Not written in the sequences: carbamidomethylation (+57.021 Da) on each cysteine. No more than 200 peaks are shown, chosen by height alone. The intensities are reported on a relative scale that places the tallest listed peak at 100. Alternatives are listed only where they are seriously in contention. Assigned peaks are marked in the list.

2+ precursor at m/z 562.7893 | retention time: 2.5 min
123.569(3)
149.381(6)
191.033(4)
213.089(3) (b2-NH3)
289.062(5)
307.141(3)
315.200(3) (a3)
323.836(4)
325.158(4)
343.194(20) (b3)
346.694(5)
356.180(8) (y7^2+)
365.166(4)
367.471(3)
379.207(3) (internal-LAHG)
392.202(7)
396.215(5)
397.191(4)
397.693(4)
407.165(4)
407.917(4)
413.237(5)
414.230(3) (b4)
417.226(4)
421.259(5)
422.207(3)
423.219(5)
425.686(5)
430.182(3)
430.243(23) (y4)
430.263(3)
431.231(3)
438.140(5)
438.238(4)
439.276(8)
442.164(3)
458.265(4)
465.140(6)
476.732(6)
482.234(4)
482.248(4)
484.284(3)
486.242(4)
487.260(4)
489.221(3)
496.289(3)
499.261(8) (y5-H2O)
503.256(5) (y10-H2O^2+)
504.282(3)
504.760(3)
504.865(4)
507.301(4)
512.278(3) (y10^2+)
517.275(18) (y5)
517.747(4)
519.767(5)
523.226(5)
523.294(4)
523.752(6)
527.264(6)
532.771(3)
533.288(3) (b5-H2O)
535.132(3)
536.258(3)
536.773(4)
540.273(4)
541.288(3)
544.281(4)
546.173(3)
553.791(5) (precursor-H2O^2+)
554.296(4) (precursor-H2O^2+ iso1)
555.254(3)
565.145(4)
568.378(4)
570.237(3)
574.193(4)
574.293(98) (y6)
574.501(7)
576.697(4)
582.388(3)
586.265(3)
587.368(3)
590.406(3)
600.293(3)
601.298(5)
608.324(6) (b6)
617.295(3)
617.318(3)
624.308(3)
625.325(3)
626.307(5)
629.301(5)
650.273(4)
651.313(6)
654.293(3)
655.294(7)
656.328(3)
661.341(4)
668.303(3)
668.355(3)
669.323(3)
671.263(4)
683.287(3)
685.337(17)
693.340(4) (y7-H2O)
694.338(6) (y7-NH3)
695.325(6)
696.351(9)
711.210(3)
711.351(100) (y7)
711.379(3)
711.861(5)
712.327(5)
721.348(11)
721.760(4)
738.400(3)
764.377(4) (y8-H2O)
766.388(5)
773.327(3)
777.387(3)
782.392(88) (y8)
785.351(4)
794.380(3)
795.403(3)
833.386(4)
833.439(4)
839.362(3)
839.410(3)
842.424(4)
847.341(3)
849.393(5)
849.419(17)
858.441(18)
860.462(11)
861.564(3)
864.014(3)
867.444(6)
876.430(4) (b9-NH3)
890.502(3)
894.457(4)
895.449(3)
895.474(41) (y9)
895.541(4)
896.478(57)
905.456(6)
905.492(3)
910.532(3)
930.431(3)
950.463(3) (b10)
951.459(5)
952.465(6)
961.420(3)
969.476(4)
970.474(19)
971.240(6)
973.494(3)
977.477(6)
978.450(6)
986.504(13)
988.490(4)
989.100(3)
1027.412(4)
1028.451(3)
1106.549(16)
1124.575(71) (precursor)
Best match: TQLAHGSPTGR, 99%
Theoretical neutral mass: 1123.5734 Da
Precursor error: -8.3 ppm
Share of listed intensity explained: 43%
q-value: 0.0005
Stretches of unproven order: P8-G10

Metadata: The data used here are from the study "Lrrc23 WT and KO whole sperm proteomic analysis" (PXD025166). Species: Mus musculus. Sample details: material: sperm; genotype: Lrrc23 knockout; extract: urea lysate, trypsin digest. The proteins had been digested by trypsin. Acquisition was done on timsTOF Pro.